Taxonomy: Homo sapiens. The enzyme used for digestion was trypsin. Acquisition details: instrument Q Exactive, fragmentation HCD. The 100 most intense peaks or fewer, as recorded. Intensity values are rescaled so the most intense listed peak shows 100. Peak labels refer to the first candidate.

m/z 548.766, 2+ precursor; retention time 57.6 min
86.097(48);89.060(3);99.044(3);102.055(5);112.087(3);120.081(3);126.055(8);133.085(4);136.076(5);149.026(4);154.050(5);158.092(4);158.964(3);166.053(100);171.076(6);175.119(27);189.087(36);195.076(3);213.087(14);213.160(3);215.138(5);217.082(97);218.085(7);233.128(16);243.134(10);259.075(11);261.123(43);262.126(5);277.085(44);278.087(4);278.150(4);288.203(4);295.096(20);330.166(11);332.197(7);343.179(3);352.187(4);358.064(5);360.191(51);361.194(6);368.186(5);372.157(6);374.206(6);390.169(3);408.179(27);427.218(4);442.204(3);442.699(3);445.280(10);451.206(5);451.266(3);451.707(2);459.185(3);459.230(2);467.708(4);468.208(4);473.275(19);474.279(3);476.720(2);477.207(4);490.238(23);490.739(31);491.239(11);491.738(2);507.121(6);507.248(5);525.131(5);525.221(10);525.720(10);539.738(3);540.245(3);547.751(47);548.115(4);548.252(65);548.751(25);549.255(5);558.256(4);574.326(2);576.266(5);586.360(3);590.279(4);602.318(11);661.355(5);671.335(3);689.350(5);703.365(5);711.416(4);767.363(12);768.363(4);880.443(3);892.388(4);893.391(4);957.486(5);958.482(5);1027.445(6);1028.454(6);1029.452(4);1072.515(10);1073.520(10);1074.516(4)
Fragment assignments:
  166.053 y1 +M[+15.9949]
  295.096 y2 +E
  408.179 y3 +L
  507.248 y4 +V
  767.363 y6 +PY
  880.443 y7 +L
  217.082 b2 +SE
  330.166 b3 +L
  427.218 b4 +P
  590.279 b5 +Y
  689.350 b6 +V
  277.085 y2-18
  390.169 y3-18
  703.365 y6-64
  671.335 b6-18
  189.087 a2
  661.355 a6
  213.160 int. VL
  215.138 int. EL-28
  233.128 int. PY-28
  243.134 int. EL
  261.123 int. PY
  360.191 int. PYV
  374.206 int. LPY
  473.275 int. LPYV
  602.318 int. PYVLE
  86.097 imm L/I
  102.055 imm E
  136.076 imm Y
  218.085 b2 M+1
  262.126 int. PY M+1
  278.087 y2-18 M+1
  361.194 int. PYV M+1
  474.279 int. LPYV M+1
  768.363 y6 M+1
Putative peptide: SELPYVLEM[+15.9949]
Reliability: 99%
Modifications: oxidation on M9
Calculated mass: 1095.5158 Da
Matched intensity: 56%
From protein: E3 ubiquitin-protein ligase RNF31 (RNF31, Q96EP0)
Taxon: Homo sapiens
Neutral mass: 1095.517 Da
Termini: one end was not made by the enzyme
Order taken from the database: S1-E2